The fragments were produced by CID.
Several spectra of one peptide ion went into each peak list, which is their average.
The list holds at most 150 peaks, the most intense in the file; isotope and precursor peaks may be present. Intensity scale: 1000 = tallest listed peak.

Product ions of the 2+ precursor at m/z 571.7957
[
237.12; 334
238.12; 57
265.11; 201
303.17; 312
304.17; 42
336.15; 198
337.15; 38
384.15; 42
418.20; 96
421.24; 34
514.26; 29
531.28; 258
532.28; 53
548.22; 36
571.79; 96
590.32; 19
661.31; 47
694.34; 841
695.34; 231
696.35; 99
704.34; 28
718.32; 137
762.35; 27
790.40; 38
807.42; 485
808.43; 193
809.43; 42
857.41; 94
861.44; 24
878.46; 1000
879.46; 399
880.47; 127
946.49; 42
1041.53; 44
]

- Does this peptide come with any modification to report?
  No, none.

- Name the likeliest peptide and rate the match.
  TYALYLDQR
Match confidence: 99%
Alternatives: none found

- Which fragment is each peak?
  303.17 y2, 418.20 y3, 531.28 y4, 694.34 y5, 807.42 y6, 878.46 y7, 1041.53 y8, 265.11 b2, 336.15 b3, 514.26 y4-NH3, 790.40 y6-NH3, 861.44 y7-NH3, 237.12 a2, 571.79 precursor(2+), 238.12 a2 13C, 304.17 y2 13C, 337.15 b3 13C, 532.28 y4 13C, 695.34 y5 13C, 696.35 y5 13C2, 808.43 y6 13C, 809.43 y6 13C2, 879.46 y7 13C, 880.47 y7 13C2

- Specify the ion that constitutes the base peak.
  The peak at m/z 878.46 is the ion y7, which here means the last 7 residues (ALYLDQR), charge 1+.

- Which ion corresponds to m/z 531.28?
  The m/z 531.28 peak is y4, meaning the last 4 residues (LDQR), charge 1+.

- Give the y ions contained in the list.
  y2, y3, y4, y5, y6, y7 and y8.

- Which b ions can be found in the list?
  b2 and b3.